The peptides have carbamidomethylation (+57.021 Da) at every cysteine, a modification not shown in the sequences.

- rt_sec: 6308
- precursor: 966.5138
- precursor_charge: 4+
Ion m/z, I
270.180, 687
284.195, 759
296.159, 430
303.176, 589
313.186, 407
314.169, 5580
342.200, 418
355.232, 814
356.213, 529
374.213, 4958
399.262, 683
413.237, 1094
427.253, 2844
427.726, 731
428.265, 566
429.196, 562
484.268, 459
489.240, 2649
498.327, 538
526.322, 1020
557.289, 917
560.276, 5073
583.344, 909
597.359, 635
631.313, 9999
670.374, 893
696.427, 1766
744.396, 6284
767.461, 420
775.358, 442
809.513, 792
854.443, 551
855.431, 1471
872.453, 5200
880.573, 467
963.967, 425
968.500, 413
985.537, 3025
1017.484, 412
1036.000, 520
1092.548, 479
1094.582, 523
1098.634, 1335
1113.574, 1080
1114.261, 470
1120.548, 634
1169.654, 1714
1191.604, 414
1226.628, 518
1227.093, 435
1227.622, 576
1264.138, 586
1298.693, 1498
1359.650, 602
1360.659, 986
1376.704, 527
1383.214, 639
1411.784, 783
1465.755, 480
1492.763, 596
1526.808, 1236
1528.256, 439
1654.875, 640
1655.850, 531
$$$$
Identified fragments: {"y2": 303.176, "y3": 374.213, "y4": 489.240, "y5": 560.276, "y6": 631.313, "y7": 744.396, "y8": 872.453, "y9": 985.537, "y11": 1169.654, "y12": 1298.693, "y13": 1411.784, "y14": 1526.808, "y23++": 1264.138, "y25++": 1376.704, "b3": 314.169, "b4": 427.253, "b5": 526.322, "b6": 583.344, "b7": 696.427, "b8": 809.513, "b24++": 1226.628, "b27++": 1383.214, "y8-H2O": 854.443, "y8-NH3": 855.431, "y8-H2O++": 427.726, "y9-H2O++": 484.268, "y20-H2O++": 1113.574, "b3-H2O": 296.159, "a5": 498.327, "LVG internal": 270.180, "GLL internal": 284.195, "SPK internal": 313.186, "ELV internal": 342.200, "LLQ internal": 355.232, "LEL internal": 356.213, "ADEI internal": 429.196}
Proposed peptide: ALELVGLLAGSSPKPADEIESMKDLEALLQLAADAQR
Probability: 99%
Mods: none; Molecular formula: C168H284N44O57S; Theoretical neutral mass: 3862.0398 Da; Precursor error: -3.5 ppm; Bonds covered: 21 of 36; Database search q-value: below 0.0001; Protein match: Uncharacterized protein (NITMOv2_4574, A0A0K2GK18); Residues: 62-98; Neutral mass: 3862.026 Da; Order taken from the database: A1-E3, A9-S12, P13-K14, P15-K23, Q36-R37

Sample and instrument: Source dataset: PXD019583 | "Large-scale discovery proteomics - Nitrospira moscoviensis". Species: Nitrospira moscoviensis. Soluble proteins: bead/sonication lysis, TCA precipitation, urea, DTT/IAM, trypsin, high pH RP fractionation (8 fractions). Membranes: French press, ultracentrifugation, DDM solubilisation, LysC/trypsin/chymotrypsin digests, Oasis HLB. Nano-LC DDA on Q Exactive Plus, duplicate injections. Sample details: run type: fraction series; strain: M-1; genome: NZ_CP011801.1; material: cells; medium: NOB mineral salts medium with nitrite; setting: membrane bioreactor, steady state; extract: soluble protein fraction, high pH reversed-phase fractionated; fraction: high pH fraction 8. The peptides result from digestion with trypsin.